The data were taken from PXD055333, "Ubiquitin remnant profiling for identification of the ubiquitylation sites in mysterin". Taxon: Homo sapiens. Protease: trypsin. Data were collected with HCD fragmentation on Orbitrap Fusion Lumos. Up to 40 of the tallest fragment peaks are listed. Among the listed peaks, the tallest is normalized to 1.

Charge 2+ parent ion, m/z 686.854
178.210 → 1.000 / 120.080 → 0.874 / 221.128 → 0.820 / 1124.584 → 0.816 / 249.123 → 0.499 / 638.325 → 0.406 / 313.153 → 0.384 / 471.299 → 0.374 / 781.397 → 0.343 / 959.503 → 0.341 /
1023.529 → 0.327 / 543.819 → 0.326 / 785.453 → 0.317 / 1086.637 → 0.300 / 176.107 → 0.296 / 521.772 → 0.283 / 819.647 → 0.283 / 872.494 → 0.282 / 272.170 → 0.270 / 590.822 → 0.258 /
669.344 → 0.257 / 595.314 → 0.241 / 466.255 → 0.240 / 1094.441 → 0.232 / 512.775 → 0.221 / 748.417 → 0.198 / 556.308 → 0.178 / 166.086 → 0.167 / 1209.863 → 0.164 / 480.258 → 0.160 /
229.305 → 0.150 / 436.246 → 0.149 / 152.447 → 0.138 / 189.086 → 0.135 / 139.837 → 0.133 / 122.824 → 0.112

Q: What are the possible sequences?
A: FTTK(gg)RPNTFF (prob. 0.99)

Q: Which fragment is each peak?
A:
- immonium F, 120.080
- y1, 166.086
- a2, 221.128
- b2, 249.123
- y2, 313.153
- b7^2, 480.258
- b8-H2O^2, 521.772
- b9-H2O^2, 595.314
- b5, 748.417
- y6, 781.397
- b7, 959.503
- y7, 1023.529
- y8, 1124.584

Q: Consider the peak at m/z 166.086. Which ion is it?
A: For m/z 166.086, the assignment is y1: the last residue (F), charge 1+.

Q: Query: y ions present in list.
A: y1, y2, y6, y7 and y8.